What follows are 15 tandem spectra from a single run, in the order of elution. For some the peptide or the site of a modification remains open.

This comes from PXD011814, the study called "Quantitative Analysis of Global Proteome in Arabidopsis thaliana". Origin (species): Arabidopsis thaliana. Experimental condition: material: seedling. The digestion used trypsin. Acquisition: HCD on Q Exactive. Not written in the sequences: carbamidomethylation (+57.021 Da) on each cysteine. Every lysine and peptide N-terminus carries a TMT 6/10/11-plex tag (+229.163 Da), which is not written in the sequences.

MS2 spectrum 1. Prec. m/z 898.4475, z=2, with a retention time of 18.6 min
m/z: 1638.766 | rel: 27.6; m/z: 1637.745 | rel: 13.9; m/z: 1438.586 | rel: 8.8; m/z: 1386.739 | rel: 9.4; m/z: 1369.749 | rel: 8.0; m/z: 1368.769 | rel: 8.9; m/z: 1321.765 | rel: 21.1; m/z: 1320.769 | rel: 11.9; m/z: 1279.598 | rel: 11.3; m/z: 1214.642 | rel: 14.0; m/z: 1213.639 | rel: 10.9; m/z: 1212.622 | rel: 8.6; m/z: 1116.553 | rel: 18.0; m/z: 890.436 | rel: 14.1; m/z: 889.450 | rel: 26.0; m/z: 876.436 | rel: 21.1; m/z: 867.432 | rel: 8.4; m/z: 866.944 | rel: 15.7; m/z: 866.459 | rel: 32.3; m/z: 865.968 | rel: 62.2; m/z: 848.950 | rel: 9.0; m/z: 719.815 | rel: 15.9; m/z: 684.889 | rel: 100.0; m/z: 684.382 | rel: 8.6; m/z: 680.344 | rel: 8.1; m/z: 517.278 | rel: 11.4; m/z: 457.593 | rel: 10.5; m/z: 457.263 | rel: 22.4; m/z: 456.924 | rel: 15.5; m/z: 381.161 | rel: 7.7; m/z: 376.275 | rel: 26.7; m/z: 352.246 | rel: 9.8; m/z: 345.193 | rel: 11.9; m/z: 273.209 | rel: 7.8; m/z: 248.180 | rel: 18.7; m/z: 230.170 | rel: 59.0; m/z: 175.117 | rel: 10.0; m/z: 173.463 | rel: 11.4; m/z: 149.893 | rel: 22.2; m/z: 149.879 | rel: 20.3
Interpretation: GTEYPGTGEYNK + a sodium ion in place of a proton (+21.982 Da) (site open)
Probability correct: 0.40
Fragment assignments: 230.17 [tag ion]; 376.28 [y1]; 889.45 [precursor-18(2+)]; 1116.55 [y8]; 517.28 [b3]; 1279.60 [y9]; 680.34 [b4]

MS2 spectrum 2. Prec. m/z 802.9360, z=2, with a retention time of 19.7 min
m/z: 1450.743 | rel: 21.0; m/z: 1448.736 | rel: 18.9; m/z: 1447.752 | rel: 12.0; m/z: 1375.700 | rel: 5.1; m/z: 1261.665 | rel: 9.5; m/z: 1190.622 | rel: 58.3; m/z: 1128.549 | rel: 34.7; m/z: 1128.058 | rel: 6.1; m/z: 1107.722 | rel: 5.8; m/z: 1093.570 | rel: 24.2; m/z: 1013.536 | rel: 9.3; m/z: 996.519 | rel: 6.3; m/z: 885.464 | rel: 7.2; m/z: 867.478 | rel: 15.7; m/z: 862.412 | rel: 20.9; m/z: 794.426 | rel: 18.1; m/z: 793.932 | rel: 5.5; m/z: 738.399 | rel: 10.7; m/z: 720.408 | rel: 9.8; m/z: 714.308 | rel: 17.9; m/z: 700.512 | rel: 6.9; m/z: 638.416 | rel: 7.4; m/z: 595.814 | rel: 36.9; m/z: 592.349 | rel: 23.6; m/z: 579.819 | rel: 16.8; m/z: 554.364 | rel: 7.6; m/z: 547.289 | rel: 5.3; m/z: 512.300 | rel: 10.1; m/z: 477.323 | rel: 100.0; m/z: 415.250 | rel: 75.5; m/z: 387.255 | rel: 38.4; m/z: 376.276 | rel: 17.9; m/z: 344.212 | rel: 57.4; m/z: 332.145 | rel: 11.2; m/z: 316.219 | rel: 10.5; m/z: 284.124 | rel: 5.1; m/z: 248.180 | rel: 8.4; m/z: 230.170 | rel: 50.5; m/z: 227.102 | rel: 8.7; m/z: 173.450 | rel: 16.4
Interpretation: NAPPEFQN(deam)TK
Probability correct: 0.99
Fragment assignments: 477.32 [y2]; 415.25 [b2]; 1190.62 [y8]; 344.21 [b1]; 230.17 [tag ion]; 387.26 [a2]; 595.81 [y8(2+)]; 1128.55 [b8]; 1093.57 [y7]; 592.35 [y3]; 794.43 [precursor-17(2+)]; 714.31 [int. PPEFQN(deam)]; 376.28 [y1]; 867.48 [y5]; 738.40 [b5]; 316.22 [a1]; 512.30 [b3]; 720.41 [y4]; 1261.67 [y9]; 227.10 [int. PE]; 885.46 [b6]; 996.52 [y6]; 793.93 [precursor-18(2+)]; 547.29 [y7(2+)]

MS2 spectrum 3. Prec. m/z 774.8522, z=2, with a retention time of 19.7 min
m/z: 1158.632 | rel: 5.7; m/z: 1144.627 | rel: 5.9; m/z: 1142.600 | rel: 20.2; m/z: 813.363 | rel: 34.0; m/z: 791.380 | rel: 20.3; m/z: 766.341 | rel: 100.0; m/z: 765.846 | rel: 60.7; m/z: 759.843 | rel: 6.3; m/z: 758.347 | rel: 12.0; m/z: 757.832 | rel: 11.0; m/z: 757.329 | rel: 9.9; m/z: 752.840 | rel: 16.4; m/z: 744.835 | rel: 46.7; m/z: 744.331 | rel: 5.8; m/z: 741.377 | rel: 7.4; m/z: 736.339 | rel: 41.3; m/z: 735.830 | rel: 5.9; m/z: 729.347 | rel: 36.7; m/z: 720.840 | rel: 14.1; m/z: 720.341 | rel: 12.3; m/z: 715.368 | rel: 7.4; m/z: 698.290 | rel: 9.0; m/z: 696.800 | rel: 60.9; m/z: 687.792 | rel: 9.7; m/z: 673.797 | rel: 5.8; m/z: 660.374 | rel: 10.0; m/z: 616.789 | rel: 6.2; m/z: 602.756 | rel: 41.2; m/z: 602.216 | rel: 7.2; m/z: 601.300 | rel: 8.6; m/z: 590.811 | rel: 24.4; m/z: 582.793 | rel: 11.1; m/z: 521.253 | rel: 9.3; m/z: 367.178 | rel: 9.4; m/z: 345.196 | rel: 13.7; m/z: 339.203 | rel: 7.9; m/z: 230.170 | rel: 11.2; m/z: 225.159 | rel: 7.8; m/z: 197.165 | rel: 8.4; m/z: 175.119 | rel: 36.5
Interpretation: unassigned

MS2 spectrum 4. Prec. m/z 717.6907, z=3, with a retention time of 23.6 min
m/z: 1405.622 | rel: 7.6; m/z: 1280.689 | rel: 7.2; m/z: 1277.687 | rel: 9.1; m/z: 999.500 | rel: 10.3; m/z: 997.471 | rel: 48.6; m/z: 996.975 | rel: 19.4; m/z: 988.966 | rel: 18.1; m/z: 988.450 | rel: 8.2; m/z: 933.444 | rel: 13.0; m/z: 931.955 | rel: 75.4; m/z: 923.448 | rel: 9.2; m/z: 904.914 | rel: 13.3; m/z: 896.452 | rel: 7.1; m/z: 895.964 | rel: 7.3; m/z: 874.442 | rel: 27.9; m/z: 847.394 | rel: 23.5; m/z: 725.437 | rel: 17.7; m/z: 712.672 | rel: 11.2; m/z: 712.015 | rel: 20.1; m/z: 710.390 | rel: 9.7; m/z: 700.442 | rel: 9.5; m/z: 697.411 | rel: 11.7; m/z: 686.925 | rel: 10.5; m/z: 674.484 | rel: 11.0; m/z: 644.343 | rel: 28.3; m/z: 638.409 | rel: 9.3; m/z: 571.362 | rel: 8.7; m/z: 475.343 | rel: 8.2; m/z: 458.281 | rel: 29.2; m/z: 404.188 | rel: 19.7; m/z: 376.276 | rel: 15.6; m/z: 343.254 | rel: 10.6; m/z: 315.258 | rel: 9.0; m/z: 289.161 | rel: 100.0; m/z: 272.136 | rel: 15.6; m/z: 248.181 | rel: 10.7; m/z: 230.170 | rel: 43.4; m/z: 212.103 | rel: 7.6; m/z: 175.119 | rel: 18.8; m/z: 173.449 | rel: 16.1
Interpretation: IDLQTAQQLQNQDDNR, carrying a sodium ion in place of a proton (+21.982 Da) at an undetermined site
Probability correct: 0.40
Fragment assignments: 289.16 [y2]; 230.17 [tag ion]; 458.28 [b2]; 847.39 [y14(2+)]; 712.02 [precursor-17(3+)]; 404.19 [y3]; 175.12 [y1]; 272.14 [y2-17]; 904.91 [y15(2+)]; 343.25 [b1]; 315.26 [a1]; 571.36 [b3]

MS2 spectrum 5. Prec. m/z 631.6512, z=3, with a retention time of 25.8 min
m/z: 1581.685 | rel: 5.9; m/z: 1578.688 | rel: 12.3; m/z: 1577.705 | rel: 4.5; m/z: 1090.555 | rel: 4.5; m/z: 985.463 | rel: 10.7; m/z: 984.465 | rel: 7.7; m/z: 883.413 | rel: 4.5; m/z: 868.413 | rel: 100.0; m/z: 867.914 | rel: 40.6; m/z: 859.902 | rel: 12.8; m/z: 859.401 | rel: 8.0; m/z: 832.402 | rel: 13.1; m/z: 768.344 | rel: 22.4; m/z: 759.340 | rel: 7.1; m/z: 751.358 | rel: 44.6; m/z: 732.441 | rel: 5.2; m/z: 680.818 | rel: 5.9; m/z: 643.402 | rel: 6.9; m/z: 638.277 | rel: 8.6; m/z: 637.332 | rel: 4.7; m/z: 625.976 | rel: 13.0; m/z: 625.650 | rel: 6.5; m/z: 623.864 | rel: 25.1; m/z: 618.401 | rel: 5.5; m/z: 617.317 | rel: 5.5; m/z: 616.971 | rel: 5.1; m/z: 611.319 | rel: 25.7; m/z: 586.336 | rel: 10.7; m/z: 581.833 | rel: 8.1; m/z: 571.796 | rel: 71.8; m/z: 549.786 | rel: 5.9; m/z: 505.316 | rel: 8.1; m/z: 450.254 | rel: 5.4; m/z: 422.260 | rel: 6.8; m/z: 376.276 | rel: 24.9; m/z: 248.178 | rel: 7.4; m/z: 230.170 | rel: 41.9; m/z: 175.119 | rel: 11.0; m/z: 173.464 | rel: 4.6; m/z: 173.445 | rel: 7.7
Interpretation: GYWDTSAENIEK with a sodium ion in place of a proton (+21.982 Da); the site is not settled
Probability correct: 0.90
Fragment assignments: 571.80 [y8(2+)]; 751.36 [b4]; 230.17 [tag ion]; 376.28 [y1]; 625.98 [precursor-17(3+)]; 505.32 [y2]; 422.26 [a2]; 625.65 [precursor-18(3+)]; 618.40 [y3]; 450.25 [b2]; 732.44 [y4]

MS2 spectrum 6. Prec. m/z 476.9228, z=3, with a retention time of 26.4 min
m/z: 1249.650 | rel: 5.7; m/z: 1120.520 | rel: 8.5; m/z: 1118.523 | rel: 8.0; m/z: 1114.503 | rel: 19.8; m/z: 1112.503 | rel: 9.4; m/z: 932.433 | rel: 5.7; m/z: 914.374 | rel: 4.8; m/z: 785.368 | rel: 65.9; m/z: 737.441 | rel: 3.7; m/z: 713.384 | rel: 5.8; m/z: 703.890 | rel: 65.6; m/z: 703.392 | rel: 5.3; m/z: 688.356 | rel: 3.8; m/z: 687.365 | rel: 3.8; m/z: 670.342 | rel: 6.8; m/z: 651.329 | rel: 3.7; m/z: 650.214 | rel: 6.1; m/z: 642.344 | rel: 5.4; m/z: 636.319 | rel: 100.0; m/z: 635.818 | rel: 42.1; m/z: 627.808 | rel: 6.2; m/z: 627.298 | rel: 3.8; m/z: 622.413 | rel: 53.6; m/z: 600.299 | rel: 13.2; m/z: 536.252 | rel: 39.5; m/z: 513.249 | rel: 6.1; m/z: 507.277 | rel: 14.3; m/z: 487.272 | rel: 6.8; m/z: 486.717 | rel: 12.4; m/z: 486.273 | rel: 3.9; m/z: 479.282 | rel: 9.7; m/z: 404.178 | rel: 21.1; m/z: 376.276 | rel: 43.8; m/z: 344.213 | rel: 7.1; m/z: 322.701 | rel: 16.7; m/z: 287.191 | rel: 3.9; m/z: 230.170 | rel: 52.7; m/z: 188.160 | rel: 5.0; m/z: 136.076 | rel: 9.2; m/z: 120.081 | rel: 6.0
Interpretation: none found

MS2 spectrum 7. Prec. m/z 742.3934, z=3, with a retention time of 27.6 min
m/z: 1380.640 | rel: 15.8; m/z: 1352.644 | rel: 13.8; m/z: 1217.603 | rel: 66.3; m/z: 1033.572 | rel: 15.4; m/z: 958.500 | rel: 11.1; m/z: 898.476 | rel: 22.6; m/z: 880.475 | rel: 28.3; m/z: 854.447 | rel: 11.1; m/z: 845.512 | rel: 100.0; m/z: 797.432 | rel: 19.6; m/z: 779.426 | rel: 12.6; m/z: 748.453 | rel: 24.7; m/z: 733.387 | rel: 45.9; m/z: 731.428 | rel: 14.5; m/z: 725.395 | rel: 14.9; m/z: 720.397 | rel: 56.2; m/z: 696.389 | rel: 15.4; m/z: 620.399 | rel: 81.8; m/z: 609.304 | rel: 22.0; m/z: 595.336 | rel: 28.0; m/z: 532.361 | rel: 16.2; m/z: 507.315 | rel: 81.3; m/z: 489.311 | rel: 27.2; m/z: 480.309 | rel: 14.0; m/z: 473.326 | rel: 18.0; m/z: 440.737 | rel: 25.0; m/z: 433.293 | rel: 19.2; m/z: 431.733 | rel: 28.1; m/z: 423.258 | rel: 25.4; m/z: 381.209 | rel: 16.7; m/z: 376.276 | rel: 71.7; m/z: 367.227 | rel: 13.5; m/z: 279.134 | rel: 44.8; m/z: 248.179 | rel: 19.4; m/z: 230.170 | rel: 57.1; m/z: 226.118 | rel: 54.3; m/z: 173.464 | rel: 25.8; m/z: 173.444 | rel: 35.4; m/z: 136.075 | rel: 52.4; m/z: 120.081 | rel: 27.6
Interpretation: HLDTTTFGDYPQIMK
Probability correct: 0.99
Fragment assignments: 845.51 [y5]; 620.40 [y3]; 507.32 [y2]; 376.28 [y1]; 1217.60 [b9]; 230.17 [tag ion]; 226.12 [int. PQ]; 136.08 [Y immonium]; 880.48 [b6-18]; 595.34 [b3]; 120.08 [F immonium]; 423.26 [y5(2+)]; 440.74 [b6-18(2+)]; 748.45 [y4]; 898.48 [b6]; 609.30 [b9(2+)]; 797.43 [b5]; 1380.64 [b10]; 696.39 [b4]; 731.43 [y4-17]; 480.31 [b2]; 367.23 [b1]; 779.43 [b5-18]

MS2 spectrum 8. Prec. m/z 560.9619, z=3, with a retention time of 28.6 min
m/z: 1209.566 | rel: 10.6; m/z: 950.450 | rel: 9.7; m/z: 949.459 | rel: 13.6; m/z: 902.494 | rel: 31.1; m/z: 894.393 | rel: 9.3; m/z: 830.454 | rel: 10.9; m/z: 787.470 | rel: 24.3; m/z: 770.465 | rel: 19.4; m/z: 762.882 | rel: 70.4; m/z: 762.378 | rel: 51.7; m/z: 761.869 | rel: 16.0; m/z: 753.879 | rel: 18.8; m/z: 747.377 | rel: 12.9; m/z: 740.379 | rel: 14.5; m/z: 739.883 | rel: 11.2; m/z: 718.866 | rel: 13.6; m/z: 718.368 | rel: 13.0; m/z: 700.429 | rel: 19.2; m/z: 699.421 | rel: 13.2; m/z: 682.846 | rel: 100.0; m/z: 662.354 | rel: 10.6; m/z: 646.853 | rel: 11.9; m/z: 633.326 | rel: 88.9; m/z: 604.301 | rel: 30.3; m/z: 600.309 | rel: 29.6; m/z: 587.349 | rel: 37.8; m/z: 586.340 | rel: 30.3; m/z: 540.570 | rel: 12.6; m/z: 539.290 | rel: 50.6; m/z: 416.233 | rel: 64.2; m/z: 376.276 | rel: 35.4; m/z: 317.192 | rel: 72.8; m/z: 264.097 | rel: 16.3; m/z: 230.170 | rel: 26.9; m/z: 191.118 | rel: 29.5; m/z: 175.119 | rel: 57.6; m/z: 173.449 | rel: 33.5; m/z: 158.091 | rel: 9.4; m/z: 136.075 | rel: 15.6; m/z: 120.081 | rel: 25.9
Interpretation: ADIGIAVADATDAAR with a sodium ion in place of a proton (+21.982 Da); the site is not settled
Probability correct: 0.90
Fragment assignments: 633.33 [y13(2+)]; 317.19 [y3]; 416.23 [b2]; 175.12 [y1]; 586.34 [b4]; 604.30 [y6]; 230.17 [tag ion]; 770.47 [b6]; 699.42 [b5]; 158.09 [y1-17]; 894.39 [y9-17]

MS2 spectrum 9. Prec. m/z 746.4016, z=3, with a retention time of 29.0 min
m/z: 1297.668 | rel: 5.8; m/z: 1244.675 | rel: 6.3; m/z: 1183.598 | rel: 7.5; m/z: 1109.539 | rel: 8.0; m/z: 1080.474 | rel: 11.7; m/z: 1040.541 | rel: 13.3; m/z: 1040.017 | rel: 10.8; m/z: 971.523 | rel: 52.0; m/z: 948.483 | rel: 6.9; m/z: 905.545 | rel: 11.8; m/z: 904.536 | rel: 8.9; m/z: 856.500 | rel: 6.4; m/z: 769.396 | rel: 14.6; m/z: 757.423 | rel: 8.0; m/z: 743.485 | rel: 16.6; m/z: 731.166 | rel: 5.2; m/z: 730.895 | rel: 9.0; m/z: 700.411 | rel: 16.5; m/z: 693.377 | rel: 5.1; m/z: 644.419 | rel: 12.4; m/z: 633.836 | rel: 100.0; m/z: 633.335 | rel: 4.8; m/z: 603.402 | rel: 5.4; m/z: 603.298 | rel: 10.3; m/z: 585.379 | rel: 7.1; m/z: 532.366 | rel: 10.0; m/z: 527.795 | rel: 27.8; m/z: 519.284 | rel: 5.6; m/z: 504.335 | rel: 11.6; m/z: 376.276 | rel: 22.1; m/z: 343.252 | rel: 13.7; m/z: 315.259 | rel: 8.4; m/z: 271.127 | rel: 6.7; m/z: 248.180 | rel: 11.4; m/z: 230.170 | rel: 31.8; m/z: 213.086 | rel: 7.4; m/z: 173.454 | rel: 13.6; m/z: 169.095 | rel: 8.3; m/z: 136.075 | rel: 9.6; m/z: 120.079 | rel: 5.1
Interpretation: unassigned

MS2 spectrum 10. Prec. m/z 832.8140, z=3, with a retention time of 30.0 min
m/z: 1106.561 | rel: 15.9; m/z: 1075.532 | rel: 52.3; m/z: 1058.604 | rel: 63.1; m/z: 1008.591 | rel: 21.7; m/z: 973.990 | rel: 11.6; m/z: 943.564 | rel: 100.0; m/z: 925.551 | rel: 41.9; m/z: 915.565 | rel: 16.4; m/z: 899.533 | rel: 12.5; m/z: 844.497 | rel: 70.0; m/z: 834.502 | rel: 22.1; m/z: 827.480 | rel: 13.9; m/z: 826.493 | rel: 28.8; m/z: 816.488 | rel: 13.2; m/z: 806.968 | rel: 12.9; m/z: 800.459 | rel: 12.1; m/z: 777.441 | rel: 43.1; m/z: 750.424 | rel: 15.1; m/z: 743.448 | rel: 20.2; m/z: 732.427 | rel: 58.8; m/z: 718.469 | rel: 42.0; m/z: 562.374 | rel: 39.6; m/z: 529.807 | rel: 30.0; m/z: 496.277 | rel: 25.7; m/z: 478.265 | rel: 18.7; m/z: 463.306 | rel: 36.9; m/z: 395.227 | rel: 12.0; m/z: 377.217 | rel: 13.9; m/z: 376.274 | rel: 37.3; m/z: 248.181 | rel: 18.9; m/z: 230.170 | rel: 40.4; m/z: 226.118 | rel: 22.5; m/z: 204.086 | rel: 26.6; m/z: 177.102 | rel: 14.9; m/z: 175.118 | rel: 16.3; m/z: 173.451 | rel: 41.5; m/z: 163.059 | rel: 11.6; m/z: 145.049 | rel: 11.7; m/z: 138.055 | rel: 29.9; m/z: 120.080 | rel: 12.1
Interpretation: LLGETTVPPSLTPQN(deam)GVVSK
Probability correct: 0.90
Fragment assignments: 943.56 [b7]; 844.50 [b6]; 1058.60 [y8]; 777.44 [y13(2+)]; 718.47 [y5]; 925.55 [b7-18]; 230.17 [tag ion]; 562.37 [y3]; 376.27 [y1]; 463.31 [y2]; 529.81 [y8(2+)]; 826.49 [b6-18]; 496.28 [int. PPSLT]; 226.12 [int. PQ]; 743.45 [b5]; 915.57 [a7]; 395.23 [int. TVPP]

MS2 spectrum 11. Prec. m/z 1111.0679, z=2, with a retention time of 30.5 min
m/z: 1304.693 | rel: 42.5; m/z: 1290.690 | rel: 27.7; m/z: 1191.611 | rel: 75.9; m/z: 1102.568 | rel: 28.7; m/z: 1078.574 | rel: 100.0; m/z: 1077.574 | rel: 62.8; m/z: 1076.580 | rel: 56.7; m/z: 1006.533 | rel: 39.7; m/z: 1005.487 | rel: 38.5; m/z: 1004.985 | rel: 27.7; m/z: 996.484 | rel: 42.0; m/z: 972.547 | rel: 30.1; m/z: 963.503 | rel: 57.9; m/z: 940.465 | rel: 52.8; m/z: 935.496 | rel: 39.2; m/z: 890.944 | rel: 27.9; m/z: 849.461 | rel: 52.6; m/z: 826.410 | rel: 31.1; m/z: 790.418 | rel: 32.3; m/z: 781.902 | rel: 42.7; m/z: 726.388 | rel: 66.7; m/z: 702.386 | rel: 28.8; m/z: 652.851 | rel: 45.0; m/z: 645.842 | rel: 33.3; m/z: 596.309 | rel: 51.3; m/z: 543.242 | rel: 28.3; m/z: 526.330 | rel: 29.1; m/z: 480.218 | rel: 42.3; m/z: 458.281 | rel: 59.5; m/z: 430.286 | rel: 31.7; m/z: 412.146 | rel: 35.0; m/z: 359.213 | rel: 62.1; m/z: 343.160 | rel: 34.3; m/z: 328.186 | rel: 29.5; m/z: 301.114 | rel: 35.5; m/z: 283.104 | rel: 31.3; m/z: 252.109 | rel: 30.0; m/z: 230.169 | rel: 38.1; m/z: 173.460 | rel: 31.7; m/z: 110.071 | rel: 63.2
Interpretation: not identified

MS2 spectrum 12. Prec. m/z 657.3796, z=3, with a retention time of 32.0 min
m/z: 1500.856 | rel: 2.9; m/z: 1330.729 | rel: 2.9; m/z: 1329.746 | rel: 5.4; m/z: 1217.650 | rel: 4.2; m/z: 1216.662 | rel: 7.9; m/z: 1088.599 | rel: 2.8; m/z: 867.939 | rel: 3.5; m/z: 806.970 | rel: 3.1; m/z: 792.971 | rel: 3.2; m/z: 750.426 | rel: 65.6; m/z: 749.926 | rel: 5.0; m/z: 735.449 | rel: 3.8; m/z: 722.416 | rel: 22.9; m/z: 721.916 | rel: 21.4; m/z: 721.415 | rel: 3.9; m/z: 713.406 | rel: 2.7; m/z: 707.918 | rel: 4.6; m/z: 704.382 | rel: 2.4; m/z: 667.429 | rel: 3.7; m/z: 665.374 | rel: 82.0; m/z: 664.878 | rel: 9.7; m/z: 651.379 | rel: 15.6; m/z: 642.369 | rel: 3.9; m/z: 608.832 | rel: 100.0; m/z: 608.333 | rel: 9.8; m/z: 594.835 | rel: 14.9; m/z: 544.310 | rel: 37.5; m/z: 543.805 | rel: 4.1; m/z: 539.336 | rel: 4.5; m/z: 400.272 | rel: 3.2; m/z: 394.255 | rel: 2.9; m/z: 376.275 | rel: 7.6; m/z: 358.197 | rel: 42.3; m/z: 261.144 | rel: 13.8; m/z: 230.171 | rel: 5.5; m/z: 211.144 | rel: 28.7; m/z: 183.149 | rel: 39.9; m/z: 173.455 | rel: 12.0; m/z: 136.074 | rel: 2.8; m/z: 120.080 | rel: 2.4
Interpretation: KAEAGGDELLGLPLE
Probability correct: 0.99
Fragment assignments: 608.83 [b8(2+)]; 665.37 [b9(2+)]; 750.43 [b11(2+)]; 358.20 [y3]; 183.15 [int. LP-28]; 544.31 [b7(2+)]; 211.14 [int. LP]; 722.42 [b10(2+) iso1]; 721.92 [b10(2+)]; 651.38 [precursor-18(3+)]; 261.14 [y2]; 1216.66 [b8]; 230.17 [tag ion]; 1329.75 [b9]; 806.97 [b12(2+)]; 394.26 [b3(2+)]; 713.41 [b10-17(2+)]

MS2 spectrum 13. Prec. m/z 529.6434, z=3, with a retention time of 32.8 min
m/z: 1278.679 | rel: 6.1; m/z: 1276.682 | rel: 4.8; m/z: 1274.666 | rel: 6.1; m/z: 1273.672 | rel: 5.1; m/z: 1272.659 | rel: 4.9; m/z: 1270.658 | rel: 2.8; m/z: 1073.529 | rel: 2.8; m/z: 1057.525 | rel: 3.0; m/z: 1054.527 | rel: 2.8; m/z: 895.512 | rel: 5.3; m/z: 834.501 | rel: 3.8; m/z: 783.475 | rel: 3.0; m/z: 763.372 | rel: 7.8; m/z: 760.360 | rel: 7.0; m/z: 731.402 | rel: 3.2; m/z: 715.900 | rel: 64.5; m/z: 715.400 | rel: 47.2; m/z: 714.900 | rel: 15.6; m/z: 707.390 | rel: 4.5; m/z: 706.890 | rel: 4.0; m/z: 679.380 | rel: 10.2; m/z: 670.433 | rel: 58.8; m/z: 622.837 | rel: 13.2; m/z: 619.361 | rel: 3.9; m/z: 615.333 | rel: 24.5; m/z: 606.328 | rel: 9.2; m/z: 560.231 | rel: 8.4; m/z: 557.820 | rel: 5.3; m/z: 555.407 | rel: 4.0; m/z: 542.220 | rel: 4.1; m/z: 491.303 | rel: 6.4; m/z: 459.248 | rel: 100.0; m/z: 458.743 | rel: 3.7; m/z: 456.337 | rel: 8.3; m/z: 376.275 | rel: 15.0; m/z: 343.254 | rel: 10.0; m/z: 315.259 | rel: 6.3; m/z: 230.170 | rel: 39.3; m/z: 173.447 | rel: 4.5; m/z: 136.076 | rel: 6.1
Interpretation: no peptide assigned

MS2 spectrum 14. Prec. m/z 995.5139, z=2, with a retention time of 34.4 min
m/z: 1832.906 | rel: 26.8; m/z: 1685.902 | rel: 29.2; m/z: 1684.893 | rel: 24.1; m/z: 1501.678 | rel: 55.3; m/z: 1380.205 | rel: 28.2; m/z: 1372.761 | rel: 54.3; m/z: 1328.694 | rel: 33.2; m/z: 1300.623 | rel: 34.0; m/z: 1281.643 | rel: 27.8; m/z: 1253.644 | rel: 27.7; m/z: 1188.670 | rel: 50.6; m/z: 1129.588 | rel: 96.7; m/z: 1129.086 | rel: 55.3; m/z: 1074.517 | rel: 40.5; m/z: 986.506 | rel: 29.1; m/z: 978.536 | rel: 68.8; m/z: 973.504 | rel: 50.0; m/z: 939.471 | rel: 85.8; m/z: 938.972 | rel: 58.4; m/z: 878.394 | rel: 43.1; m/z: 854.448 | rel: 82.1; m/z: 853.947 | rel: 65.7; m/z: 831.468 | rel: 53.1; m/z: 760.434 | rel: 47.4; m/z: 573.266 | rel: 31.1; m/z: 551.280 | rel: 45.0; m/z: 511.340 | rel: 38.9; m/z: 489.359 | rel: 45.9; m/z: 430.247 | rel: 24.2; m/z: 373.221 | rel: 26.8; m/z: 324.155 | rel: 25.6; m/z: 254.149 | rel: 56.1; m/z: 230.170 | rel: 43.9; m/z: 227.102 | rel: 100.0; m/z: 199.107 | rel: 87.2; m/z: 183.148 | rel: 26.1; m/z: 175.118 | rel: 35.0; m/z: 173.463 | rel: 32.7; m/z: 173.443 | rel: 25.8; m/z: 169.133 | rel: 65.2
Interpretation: none found

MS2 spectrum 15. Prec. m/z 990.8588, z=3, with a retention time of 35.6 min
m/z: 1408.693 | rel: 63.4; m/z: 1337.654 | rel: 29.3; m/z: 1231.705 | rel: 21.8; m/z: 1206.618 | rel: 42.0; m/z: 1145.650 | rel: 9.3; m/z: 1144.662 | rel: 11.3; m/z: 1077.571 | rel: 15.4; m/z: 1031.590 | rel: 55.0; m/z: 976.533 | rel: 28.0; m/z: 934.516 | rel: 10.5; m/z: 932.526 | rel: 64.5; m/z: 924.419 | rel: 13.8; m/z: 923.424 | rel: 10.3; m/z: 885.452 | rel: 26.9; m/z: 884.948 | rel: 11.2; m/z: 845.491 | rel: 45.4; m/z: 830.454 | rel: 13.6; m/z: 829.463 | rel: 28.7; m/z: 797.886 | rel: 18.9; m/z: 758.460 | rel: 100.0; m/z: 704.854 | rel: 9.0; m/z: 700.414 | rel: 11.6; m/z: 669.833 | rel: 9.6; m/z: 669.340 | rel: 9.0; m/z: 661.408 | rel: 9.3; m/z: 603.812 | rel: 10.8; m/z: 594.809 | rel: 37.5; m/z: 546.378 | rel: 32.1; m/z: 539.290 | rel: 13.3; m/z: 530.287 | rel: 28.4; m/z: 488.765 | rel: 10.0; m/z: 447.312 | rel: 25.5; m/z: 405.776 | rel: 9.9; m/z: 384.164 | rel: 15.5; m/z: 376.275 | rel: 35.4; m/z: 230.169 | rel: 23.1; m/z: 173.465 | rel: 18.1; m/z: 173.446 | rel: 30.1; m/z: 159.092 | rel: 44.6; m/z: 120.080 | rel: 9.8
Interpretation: LTQQEFTEMAW(ox)QSIVSSPDVAK via the M+1 peak
Probability correct: 0.90
Fragment assignments: 758.46 [y5]; 932.53 [y7]; 1408.69 [b10]; 1031.59 [y8]; 845.49 [y6]; 159.09 [W immonium]; 1206.62 [b8]; 376.28 [y1]; 546.38 [y3]; 1337.65 [b9]; 829.46 [b5]; 976.53 [b6]; 447.31 [y2]; 230.17 [tag ion]; 1231.71 [y10]; 1077.57 [b7]; 700.41 [b4]; 1144.66 [y9]; 120.08 [F immonium]; 661.41 [y4]